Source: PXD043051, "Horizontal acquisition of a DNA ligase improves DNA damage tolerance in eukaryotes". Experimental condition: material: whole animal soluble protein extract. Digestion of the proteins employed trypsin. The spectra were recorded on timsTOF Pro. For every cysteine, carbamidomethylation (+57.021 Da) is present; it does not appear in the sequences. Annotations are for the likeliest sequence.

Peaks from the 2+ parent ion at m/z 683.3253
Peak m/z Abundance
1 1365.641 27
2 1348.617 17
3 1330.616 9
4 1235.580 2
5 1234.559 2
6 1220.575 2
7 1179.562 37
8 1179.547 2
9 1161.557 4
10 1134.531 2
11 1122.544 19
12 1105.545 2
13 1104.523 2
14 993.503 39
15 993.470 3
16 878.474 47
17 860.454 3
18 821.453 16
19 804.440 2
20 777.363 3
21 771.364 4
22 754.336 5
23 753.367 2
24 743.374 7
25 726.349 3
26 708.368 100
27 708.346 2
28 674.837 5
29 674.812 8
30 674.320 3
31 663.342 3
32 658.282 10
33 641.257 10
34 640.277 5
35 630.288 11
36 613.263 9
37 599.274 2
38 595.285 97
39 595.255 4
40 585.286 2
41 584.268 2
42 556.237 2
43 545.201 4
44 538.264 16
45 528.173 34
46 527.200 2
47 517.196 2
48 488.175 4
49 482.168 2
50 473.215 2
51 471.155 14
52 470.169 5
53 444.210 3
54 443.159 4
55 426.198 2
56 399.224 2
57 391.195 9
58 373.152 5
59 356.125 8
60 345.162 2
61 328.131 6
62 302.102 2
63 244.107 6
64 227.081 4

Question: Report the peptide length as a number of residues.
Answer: 12 residues long.

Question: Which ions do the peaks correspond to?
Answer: 391.195 = y3, 538.264 = y4, 595.285 = y5, 708.368 = y6, 821.453 = y7, 878.474 = y8, 993.503 = y9, 1122.544 = y10, 1179.562 = y11, 244.107 = b2, 373.152 = b3, 488.175 = b4, 545.201 = b5, 658.282 = b6, 771.364 = b7, 860.454 = y8-H2O, 1104.523 = y10-H2O, 1161.557 = y11-H2O, 470.169 = b4-H2O, 640.277 = b6-H2O, 753.367 = b7-H2O, 630.288 = a6, 743.374 = a7, 674.320 = prec-H2O²⁺, 674.812 = prec-NH3²⁺, 1365.641 = prec, 399.224 = internal-DGLL

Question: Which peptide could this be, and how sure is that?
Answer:
- WGEDGLLGFTDR: secure

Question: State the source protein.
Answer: Mannosylglycerate hydrolase MGH1-like glycoside hydrolase domain-containing protein (EDS130_LOCUS7442, A0A813WPD2, Adineta ricciae), residues 63 to 74 (not unique: other genes encoding it, 10).